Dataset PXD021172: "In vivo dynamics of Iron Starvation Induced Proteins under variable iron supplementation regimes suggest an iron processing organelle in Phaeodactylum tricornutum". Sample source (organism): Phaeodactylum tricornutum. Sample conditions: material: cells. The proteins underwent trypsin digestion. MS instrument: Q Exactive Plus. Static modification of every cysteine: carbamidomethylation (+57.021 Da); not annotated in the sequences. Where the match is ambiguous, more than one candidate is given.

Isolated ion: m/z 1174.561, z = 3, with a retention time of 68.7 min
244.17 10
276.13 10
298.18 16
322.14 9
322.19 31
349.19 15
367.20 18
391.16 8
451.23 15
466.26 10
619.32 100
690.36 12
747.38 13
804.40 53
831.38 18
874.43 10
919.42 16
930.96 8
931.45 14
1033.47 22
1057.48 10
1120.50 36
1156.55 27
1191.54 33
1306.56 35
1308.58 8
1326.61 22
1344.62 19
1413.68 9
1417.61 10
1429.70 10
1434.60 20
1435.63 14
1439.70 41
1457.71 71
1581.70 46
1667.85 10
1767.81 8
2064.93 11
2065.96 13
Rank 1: SYAVLCHPEVSTIPISSVFQDASNDGGAPAEFR [0.99]
Mods: only the fixed ones
Explained intensity: 84%
Cleavages seen: 21 of 32
Protein: Uncharacterized protein (PHATRDRAFT_38299, B7G5H8)
Location: 67-99
Taxon: Phaeodactylum tricornutum
Measured neutral mass: 3520.661 Da
Peaks accounted for: 619.32 (y_5); 1457.71 (b_13); 804.40 (y_8); 1581.70 (y_15); 1439.70 (b_13-H2O); 1120.50 (y_11); 1306.56 (y_13); 1191.54 (y_12); 322.19 (y_2); 1156.55 (b_10); 1326.61 (b_12-H2O); 1033.47 (y_10); 1434.60 (y_14); 1344.62 (b_12); 831.38 (b_7); 919.42 (y_9); 298.18 (internal PIS); 451.23 (y_3); 747.38 (y_7); 690.36 (y_6); 2064.93 (y_20); 1667.85 (b_15); 276.13 (internal FQ); 1417.61 (y_14-NH3); 1057.48 (b_9); 322.14 (b_3); 1767.81 (y_17); 391.16 (internal FQD)